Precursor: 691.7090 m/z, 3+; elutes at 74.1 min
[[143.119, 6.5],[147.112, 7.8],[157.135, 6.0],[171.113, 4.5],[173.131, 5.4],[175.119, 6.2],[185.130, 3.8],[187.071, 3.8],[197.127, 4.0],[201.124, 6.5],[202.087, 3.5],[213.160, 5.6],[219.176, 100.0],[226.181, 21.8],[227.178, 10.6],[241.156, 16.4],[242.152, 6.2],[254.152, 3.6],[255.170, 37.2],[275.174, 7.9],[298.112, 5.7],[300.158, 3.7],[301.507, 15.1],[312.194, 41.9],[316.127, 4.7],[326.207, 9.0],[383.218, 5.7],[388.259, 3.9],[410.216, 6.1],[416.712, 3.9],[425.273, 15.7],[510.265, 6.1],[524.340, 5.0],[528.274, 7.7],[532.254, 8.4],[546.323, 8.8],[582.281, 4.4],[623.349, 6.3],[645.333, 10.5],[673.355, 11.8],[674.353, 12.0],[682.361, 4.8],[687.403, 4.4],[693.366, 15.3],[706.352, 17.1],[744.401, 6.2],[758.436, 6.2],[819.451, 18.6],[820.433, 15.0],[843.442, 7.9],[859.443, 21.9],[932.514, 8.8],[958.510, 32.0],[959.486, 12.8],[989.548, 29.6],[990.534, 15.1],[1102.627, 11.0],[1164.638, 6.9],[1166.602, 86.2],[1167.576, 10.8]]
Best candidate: (+27.99)-ILADSINSEIGILC(+57.02)SALQK, 85% or none of these, 15%
PTMs: formylation on the N-terminus and carbamidomethylation on C14 | Chemical formula: C89H153N23O31S | Calculated monoisotopic mass: 2072.0824 Da | Intensity explained: 25% | Cleavages seen: 12 of 18 | Protein's organism: Homo sapiens | Neutral mass: 2072.105 Da | Order not fixed by the main ion series: I1-L2, D4-S5, I6-E9, S15-A16
Peak labels: y1 (147.112) | a2 (227.178) | b2 (255.170) | y2 (275.174) | b3 (326.207) | y3 (388.259) | y7^2 (410.216) | b5-18 (510.265) | b5 (528.274) | y5 (546.323) | b6-18 (623.349) | y6 (706.352) | y7 (819.451) | y8 (932.514) | y9 (989.548) | y10 (1102.627)

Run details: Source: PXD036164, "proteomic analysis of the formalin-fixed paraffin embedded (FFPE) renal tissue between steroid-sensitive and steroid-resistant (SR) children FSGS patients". Species: Homo sapiens. Experimental condition: material: kidney biopsy, formalin-fixed paraffin-embedded; clinical group: focal segmental glomerulosclerosis (children). Digestion enzyme: trypsin. Instrument used: Q Exactive HF. Fragmentation used: HCD.